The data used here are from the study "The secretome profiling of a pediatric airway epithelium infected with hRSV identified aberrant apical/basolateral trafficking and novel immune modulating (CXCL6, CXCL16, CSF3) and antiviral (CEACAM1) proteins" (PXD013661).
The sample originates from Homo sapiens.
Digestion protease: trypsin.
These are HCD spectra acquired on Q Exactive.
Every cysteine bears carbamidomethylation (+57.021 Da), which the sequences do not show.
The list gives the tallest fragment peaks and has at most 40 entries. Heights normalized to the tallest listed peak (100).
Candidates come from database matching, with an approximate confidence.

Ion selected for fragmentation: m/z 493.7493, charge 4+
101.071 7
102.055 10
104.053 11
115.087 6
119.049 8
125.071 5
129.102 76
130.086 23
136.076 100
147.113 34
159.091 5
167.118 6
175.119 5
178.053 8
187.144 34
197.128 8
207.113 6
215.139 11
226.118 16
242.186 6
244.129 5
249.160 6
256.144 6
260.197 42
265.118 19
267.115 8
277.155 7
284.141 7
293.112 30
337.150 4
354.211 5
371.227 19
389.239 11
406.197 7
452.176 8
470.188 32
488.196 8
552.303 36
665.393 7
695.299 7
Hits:
1. EDKDPQKMYATIYELK [0.90]
Chemical formula: C88H138N20O29S
Monoisotopic mass: 1970.9659 Da
Precursor mass error: +1.1 ppm
Matched intensity: 88%
Species: Homo sapiens
Neutral mass: 1970.968 Da
Residues the ladder does not order: E1-D4, P5-T11
Interpreted peaks: {"imm. Q": 101.071, "a1": 102.055, "imm. M": 104.053, "y1-H2O": 129.102, "y1-NH3": 130.086, "imm. Y": 136.076, "y1": 147.113, "int. TI-CO": 187.144, "int. TI-H2O": 197.128, "int. TI": 215.139, "int. PQ": 226.118, "y2-H2O": 242.186, "int. DK": 244.129, "int. IY-CO": 249.160, "y2": 260.197, "int. YE-CO": 265.118, "int. IY": 277.155, "int. YE": 293.112, "int. PQK": 354.211, "y3-H2O": 371.227, "y3": 389.239, "int. IYE": 406.197, "b4-H2O": 470.188, "b4": 488.196, "y4": 552.303, "y5": 665.393, "b6-H2O": 695.299}